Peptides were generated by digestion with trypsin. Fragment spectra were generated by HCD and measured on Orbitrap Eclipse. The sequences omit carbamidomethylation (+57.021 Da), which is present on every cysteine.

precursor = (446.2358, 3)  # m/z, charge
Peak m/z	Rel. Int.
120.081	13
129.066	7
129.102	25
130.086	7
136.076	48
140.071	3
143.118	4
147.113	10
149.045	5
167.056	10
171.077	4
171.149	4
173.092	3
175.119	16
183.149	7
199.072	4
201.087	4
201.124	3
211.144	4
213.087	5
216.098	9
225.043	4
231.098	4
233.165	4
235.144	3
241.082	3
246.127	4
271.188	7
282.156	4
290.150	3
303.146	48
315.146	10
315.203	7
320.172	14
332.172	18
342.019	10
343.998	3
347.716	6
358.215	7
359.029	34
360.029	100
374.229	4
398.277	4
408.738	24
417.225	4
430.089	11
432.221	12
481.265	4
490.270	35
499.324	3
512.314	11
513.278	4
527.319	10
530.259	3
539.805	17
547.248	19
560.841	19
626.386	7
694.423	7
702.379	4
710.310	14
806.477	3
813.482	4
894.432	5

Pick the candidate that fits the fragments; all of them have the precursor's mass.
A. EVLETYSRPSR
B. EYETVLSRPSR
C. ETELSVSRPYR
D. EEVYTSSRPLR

Answer: D
In terms of matched b and y ions, the counts are 1 for A, 2 for B, 2 for C and 5 for D.

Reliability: fairly high, 90%
Other possibilities: KVVAEVYDQER isolated at M+1, very low, 5%
Peak annotations for the first candidate:
175.119: y1
358.215: y6(2+)
408.738: y7(2+)
490.270: y8(2+)
539.805: y9(2+)
481.265: y8-H2O(2+)
241.082: b2-H2O
231.098: a2
432.221: int. TSSR
136.076: imm. Y